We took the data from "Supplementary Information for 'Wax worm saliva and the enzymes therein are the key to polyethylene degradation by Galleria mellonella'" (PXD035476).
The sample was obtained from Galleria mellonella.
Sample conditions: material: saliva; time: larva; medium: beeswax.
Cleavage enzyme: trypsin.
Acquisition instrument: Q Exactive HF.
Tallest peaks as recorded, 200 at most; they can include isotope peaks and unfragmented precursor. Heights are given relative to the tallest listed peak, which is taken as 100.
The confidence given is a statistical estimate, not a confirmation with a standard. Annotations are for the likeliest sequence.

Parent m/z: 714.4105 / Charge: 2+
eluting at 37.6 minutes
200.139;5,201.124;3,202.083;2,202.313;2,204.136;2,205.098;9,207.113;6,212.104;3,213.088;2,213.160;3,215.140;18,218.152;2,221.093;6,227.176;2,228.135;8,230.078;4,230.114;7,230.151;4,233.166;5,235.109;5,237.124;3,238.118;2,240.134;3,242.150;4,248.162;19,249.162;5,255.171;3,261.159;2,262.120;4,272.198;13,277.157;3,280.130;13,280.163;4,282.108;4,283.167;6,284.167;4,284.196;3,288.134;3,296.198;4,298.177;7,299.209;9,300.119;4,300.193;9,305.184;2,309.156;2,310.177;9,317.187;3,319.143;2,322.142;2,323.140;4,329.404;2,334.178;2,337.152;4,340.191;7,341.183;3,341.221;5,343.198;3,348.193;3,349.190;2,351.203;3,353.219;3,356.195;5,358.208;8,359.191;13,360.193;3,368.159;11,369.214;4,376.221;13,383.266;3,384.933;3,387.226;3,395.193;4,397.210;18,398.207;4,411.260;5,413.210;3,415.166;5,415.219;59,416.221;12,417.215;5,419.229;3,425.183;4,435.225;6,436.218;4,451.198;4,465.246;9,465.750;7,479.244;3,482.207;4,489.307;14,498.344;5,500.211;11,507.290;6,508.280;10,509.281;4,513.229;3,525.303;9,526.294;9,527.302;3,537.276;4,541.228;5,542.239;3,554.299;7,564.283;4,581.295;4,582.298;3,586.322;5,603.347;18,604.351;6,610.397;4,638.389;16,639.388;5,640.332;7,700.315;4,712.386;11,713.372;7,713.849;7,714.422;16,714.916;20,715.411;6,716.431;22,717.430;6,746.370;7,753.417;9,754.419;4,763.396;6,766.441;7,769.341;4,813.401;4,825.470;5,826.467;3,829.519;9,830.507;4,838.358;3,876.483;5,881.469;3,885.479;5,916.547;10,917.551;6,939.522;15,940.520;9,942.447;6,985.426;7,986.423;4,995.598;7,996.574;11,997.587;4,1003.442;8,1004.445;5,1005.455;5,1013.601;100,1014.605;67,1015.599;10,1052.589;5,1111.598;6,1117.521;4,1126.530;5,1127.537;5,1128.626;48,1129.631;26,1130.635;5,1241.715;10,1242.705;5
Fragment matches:
1013.601 → y9+
1014.605 → y9+ isotope
415.219 → b3+
1128.626 → y10+
1129.631 → y10+ isotope
716.431 → y6+
248.162 → y2+
397.210 → b3-H2O+
603.347 → y5+
638.389 → int(PSLLNI)
939.522 → b8+
489.307 → y4+
272.198 → a2+
376.221 → y3+
359.191 → y3-NH3+
416.221 → b3+ isotope
712.386 → b6+
996.574 → y9-NH3+
1241.715 → y11+
916.547 → y8+
525.303 → int(PSLLN)
829.519 → y7+
940.520 → b8+ isotope
300.193 → b2+
228.135 → int(LN)
358.208 → y3-H2O+
230.114 → int(QT)
995.598 → y9-H2O+
298.177 → int(PSL)
917.551 → y8+ isotope
1111.598 → y10-NH3+
604.351 → y5+ isotope
283.167 → b2-NH3+
717.430 → y6+ isotope
411.260 → int(PSLL)
639.388 → int(PSLLNI) isotope
249.162 → y2+ isotope
356.195 → int(NIQ)
1130.635 → y10+ 2nd isotope
1052.589 → b9+
825.470 → b7+
586.322 → y5-NH3+
341.221 → int(LLN)
200.139 → int(LN-CO)
242.150 → int(IQ)
282.108 → int(DPS-H2O)
581.295 → b5-H2O+
300.119 → int(DPS)
230.151 → y2-H2O+
343.198 → int(IQT)
201.124 → int(SL)
582.298 → b5-H2O+ isotope
826.467 → b7+ isotope
387.226 → a3+
212.104 → int(QT-H2O)
360.193 → y3-NH3+ isotope
213.088 → int(DP)
227.176 → int(LL)
Assignment: K[Carboxymethyl]LDPSLLNIQTK (favoured)
Observed mass: 1426.806 Da